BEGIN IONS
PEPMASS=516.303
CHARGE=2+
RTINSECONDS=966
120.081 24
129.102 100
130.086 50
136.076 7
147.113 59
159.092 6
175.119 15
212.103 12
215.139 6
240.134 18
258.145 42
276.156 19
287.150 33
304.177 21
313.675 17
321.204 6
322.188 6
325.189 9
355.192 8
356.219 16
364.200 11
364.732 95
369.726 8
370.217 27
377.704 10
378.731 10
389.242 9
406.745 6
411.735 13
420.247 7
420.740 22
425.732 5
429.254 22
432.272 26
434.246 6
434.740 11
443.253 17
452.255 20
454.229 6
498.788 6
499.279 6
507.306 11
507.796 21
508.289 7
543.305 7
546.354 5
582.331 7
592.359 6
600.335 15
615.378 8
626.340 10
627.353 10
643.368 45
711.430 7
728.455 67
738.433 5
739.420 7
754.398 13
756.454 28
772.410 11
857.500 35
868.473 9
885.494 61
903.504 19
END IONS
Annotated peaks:
- imm F, 120.081
- y(1)-H2O, 129.102
- y(1)-NH3, 130.086
- y(1), 147.113
- int. PN, 212.103
- y(2)-H2O, 258.145
- y(2), 276.156
- b(2)-NH3, 287.150
- b(2), 304.177
- b(5)-NH3++, 313.675
- b(5)++, 322.188
- int. PNL, 325.189
- b(6)-H2O++, 369.726
- b(6)-NH3++, 370.217
- b(6)++, 378.731
- y(3), 389.242
- b(3), 432.272
- b(7)-H2O++, 434.246
- b(7)-NH3++, 434.740
- b(7)++, 443.253
- int. PNLE, 454.229
- precursor-NH3++, 507.796
- y(5)-H2O, 582.331
- y(5), 600.335
- b(5)-NH3, 626.340
- b(5), 643.368
- a(6), 728.455
- b(6)-NH3, 739.420
- b(6), 756.454
- a(7), 857.500
- b(7)-NH3, 868.473
- b(7), 885.494
Putative peptide: FRKPNLEK
Est. probability: 95%
Could also be: none in contention
Molecular formula: C47H78N14O12; Explained intensity: 67%; Bond coverage: 5 of 7; Residues the ladder does not order: F1-R2, P4-N5

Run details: The sample: run type: standard. Fragmentation used: HCD. Origin: chemical peptide synthesis.